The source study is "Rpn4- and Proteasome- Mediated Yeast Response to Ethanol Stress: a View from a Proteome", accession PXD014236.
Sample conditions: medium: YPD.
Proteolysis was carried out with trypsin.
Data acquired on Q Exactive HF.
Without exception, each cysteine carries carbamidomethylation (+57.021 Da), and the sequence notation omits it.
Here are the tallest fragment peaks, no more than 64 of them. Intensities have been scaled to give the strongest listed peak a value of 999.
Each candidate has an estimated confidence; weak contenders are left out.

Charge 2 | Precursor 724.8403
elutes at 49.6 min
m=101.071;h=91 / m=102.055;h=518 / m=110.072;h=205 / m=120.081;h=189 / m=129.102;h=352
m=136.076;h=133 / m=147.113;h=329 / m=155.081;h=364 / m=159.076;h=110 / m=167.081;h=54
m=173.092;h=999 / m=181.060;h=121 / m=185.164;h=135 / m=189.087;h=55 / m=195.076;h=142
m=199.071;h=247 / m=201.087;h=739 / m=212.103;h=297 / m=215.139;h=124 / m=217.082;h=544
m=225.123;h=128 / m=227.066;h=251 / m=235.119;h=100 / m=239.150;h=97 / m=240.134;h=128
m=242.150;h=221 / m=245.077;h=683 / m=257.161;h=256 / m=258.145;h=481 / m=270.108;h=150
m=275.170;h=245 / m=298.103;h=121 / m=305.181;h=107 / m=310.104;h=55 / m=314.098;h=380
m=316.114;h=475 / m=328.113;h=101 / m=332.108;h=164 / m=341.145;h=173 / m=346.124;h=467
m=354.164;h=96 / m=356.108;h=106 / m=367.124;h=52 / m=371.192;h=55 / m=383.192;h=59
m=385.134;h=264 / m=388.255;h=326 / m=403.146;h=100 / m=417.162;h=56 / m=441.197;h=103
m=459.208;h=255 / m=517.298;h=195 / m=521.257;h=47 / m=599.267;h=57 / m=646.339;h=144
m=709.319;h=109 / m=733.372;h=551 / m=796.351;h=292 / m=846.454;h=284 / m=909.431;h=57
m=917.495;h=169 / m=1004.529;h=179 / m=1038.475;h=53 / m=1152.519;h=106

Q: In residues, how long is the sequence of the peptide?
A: Peptide length = 13 residues.

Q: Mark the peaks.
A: y1 (147.11); y2 (275.17); y3 (388.26); y4 (517.30); y5 (646.34); y6 (733.37); y7 (846.45); y8 (917.50); y9 (1004.53); b2 (201.09); b3 (316.11); y1-H2O (129.10); y2-H2O (257.16); y2-NH3 (258.15); b3-H2O (298.10); a2 (173.09); int(DES-H2O) (314.10); int(SEE-H2O) (328.11); int(DES) (332.11); int(SEE) (346.12); int(ELQ) (371.19); int(DESA) (403.15); int(LSEE) (459.21); imm Q (101.07); imm E (102.06)

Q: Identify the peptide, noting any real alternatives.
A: AEDESALSEELQK (high, 99%)

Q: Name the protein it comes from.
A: U3 small nucleolar RNA-associated protein MPP10 (MPP10, P47083), residues 420 to 432.

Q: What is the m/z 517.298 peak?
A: m/z 517.298 is y4: the last 4 residues (ELQK), charge 1+.

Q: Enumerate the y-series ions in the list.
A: y1, y2, y3, y4, y5, y6, y7, y8 and y9.